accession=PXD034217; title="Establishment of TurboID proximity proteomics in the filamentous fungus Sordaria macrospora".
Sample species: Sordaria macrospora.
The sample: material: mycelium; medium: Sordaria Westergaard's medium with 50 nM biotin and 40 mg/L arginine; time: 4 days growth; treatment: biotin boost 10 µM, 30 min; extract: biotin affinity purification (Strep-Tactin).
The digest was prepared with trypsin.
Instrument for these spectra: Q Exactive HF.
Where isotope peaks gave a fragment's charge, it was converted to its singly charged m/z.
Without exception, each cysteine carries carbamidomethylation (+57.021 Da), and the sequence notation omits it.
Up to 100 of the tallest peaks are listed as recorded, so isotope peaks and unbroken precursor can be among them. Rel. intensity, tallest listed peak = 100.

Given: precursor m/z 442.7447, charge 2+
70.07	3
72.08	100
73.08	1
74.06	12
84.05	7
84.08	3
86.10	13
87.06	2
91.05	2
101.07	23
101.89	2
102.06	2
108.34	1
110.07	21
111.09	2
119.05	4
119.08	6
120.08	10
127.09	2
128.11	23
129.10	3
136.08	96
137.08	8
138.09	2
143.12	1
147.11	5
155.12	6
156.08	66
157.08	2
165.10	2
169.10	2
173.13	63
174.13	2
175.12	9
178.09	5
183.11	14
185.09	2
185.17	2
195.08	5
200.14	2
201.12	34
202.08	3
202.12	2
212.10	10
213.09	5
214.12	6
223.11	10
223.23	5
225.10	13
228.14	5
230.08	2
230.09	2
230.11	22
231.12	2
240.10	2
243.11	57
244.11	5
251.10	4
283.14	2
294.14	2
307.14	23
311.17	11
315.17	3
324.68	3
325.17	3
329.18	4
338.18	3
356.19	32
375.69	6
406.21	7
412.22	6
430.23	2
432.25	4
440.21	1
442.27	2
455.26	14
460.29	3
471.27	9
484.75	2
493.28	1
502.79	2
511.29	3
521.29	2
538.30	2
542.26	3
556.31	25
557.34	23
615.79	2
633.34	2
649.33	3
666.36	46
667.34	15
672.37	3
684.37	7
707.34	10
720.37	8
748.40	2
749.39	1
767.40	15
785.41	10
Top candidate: VTQTVLSH
Estimated confidence: high, 99%
PTMs: none; Formula: C38H65N11O13; Calculated monoisotopic mass: 883.4763 Da; Precursor mass error: -1.7 ppm; Intensity explained: 64%; Bond coverage: 7 of 7; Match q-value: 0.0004; Protein's organism: Sordaria macrospora; Termini: one end was not made by the enzyme; Order not shown by the fragments: none
Explained peaks:
* 72.08 = immonium V
* 73.08 = immonium V 13C
* 74.06 = immonium T
* 84.05 = immonium Q-NH3
* 86.10 = immonium L/I
* 101.07 = immonium Q
* 110.07 = immonium H
* 156.08 = y_1
* 157.08 = y_1 13C
* 173.13 = a_2
* 174.13 = a_2 13C
* 183.11 = b_2-H2O
* 201.12 = b_2
* 202.12 = int(TQ-CO)
* 212.10 = int(TQ-H2O)
* 225.10 = y_2-H2O
* 228.14 = y_4++
* 230.11 = int(TQ)
* 231.12 = int(TQ) 13C
* 243.11 = y_2
* 244.11 = y_2 13C
* 311.17 = b_3-H2O
* 329.18 = b_3
* 338.18 = y_3-H2O
* 356.19 = y_3
* 412.22 = b_4-H2O
* 430.23 = b_4
* 455.26 = y_4
* 511.29 = b_5-H2O
* 538.30 = y_5-H2O
* 556.31 = y_5
* 666.36 = y_6-H2O
* 667.34 = y_6-NH3
* 684.37 = y_6
* 767.40 = y_7-H2O
* 785.41 = y_7